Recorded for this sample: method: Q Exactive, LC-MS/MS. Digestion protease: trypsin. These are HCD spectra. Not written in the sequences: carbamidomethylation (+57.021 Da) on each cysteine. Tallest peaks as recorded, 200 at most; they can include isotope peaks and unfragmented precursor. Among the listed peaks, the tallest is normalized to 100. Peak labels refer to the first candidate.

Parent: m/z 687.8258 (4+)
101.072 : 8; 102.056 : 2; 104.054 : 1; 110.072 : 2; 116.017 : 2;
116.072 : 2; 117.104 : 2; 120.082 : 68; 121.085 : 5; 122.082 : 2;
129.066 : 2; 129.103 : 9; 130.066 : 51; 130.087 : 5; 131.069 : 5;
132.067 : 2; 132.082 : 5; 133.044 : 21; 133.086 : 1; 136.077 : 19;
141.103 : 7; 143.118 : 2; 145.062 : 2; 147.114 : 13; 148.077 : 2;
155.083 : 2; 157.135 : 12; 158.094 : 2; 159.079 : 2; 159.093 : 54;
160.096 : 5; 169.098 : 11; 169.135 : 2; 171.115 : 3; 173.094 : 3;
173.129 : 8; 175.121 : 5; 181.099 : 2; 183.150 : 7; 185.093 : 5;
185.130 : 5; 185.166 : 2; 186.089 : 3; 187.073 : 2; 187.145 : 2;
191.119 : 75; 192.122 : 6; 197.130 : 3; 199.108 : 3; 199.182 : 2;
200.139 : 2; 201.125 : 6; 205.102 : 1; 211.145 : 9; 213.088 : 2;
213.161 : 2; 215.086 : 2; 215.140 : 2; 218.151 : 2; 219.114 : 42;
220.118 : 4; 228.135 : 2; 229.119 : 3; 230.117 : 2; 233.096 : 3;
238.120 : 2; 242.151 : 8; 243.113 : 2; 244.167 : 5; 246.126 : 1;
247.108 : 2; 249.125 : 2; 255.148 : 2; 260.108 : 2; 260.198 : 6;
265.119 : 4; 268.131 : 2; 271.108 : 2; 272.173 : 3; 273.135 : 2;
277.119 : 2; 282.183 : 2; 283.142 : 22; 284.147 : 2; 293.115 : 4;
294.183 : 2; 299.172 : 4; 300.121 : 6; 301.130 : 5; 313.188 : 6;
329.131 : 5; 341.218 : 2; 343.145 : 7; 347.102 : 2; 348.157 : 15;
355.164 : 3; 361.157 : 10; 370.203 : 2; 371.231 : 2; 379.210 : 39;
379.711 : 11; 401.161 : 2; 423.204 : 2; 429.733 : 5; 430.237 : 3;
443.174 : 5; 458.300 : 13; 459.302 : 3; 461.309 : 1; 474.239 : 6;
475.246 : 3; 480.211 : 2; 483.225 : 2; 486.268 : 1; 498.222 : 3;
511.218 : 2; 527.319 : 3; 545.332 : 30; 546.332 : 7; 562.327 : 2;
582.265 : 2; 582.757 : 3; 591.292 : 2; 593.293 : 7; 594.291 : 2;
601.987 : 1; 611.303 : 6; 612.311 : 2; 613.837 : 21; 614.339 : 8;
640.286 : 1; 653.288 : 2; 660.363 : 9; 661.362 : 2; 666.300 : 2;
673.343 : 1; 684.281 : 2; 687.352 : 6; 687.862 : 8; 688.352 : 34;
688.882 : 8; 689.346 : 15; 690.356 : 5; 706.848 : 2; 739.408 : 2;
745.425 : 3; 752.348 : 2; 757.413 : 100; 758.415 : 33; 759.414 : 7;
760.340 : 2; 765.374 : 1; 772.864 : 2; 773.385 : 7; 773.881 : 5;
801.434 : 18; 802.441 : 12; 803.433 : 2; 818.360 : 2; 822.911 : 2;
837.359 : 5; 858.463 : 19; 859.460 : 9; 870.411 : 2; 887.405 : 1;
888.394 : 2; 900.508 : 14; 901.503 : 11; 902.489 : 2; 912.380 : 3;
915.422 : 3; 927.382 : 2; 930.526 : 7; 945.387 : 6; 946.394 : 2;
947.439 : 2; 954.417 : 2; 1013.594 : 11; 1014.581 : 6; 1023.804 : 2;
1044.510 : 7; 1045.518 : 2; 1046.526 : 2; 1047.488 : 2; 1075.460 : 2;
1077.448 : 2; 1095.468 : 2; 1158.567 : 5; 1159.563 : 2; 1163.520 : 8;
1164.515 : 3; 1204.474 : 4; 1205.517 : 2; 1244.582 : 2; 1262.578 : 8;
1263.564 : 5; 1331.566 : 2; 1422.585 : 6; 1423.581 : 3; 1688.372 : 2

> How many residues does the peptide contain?
24 amino acid residues.

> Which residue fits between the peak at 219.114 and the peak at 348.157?
The gap equals 129.043 and corresponds to glutamine (Q) with deamidation, which has a residue mass of 129.043.

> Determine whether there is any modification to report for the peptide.
Reportable modification: yes; deamidation on Q3.

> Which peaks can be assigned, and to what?
147.114 y1
260.198 y2
458.300 y4
545.332 y5
660.363 y6
757.413 y7
379.210 y7^2
858.463 y8
429.733 y8^2
219.114 b2
348.157 b3
511.218 b4
1163.520 b10
1262.578 b11
760.340 b13^2
129.103 y1-H2O
130.087 y1-NH3
527.319 y5-H2O
739.408 y7-H2O
370.203 y7-H2O^2
191.119 a2
483.225 a4
141.103 internal-PA-CO
158.094 internal-AN-CO
159.079 internal-GE-CO
169.098 internal-PA
171.115 internal-TP-CO
181.099 internal-TP-H2O
185.093 internal-SP
186.089 internal-AN
187.073 internal-GE
187.145 internal-TI-CO
197.130 internal-TI-H2O
199.108 internal-TP
201.125 internal-VE-CO
213.088 internal-PD
215.140 internal-TI
229.119 internal-VE
249.125 internal-FQ[+0.9840]-CO
260.108 internal-VC
265.119 internal-Q[+0.9840]Y-CO
273.135 internal-NW-CO
277.119 internal-FQ[+0.9840]
283.142 internal-PAN
293.115 internal-Q[+0.9840]Y
300.121 internal-PDS
301.130 internal-NW
329.131 internal-CPA
423.204 internal-HGEV
443.174 internal-CPAN
498.222 internal-PDSPT
611.303 internal-PDSPTI
102.056 immonium E
110.072 immonium H
120.082 immonium F
133.044 immonium C(cam)
136.077 immonium Y
159.093 immonium W
121.085 immonium F+i
160.096 immonium W+i
192.122 a2+i
220.118 b2+i
284.147 internal-PAN+i
379.711 y7^2+i
430.237 y8^2+i
459.302 y4+i
546.332 y5+i
612.311 internal-PDSPTI+i
661.362 y6+i
758.415 y7+i
759.414 y7+2i
859.460 y8+i
1164.515 b10+i

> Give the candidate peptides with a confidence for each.
AFQ[+0.9840]YVETHGEVCPANWTPDSPTIK, probability 0.99

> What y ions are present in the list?
y1, y2, y4, y5, y6, y7 and y8.